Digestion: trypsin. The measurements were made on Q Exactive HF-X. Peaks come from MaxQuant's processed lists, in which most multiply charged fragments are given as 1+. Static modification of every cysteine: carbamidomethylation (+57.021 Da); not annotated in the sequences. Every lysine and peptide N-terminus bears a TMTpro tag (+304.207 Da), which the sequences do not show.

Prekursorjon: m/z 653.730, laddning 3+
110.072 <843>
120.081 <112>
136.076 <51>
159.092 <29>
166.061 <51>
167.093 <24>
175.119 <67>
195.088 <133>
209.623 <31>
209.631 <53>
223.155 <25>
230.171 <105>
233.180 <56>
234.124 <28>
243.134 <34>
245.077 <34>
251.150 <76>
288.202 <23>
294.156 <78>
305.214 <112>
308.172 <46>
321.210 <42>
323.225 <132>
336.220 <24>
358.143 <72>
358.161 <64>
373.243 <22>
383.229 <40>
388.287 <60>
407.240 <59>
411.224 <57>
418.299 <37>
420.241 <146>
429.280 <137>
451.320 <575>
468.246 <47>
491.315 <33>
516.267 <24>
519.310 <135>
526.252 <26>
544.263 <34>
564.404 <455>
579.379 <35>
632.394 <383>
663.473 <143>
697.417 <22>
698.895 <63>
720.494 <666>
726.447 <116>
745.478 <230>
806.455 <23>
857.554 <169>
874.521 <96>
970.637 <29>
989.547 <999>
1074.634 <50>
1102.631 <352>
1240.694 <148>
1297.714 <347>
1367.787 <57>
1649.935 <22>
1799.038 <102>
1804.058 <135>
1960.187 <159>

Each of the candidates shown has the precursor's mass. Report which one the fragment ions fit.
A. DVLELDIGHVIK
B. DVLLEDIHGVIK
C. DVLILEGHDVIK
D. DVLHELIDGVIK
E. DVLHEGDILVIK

Best fit: B
Ion types: b and y; matched: 12 for A, 14 for B, 7 for C, 7 for D and 6 for E.

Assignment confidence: very strong
Matched peaks: b6 (989.547) | immonium H (110.072) | y4 (720.494) | y1 (451.320) | y2 (564.404) | b3 (632.394) | b7 (1102.631) | b4 (745.478) | y5 (857.554) | b1 (420.241) | y3 (663.473) | y5²⁺ (429.280) | b2 (519.310) | internal HG (195.088) | tag ion (305.214) | b5 (874.521) | internal HGV (294.156) | internal IH (251.150) | internal LED (358.161) | internal IHGV (407.240) | a7 (1074.634) | internal IHG (308.172) | internal LE (243.134) | internal ED (245.077) | a2 (491.315) | y6 (970.637) | internal IH-CO (223.155) | internal HG-CO (167.093)